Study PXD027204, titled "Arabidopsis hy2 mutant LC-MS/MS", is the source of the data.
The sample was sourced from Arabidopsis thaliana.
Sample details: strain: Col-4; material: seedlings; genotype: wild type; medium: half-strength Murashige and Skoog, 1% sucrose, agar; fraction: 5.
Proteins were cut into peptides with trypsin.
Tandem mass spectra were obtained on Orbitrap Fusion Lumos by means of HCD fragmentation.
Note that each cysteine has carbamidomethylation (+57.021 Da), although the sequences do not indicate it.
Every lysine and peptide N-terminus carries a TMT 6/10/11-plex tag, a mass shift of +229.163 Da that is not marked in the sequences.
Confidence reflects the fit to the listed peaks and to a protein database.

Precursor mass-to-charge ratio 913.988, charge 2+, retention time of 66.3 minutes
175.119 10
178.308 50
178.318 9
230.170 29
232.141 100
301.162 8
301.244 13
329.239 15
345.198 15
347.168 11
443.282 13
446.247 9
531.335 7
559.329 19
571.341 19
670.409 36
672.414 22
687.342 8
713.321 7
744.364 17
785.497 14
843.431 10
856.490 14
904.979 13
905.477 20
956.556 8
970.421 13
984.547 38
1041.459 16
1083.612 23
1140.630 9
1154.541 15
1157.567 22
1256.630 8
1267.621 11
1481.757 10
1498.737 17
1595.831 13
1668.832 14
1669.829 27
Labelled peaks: y1 at 175.119, y2 at 232.141, y3 at 347.168, y7 at 687.342, y8 at 744.364, y9 at 843.431, y11 at 1157.567, y12 at 1256.630, y14 at 1498.737, b1 at 329.239, b2 at 443.282, b3 at 571.341, b4 at 670.409, b5 at 856.490, b6 at 984.547, b7 at 1083.612, b8 at 1140.630, b13 at 1595.831, a1 at 301.244, a6 at 956.556, parent-H2O^2 at 904.979, parent-NH3^2 at 905.477, whole tag at 230.170
Best candidate: VNQVWQVGPGVSN(deam)GR [99%]
PTMs: deamidation on N13
Calculated mass: 1825.9638 Da
Matched intensity: 64%
Bonds covered: 11 of 14
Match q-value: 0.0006
Precursor neutral mass: 1825.961 Da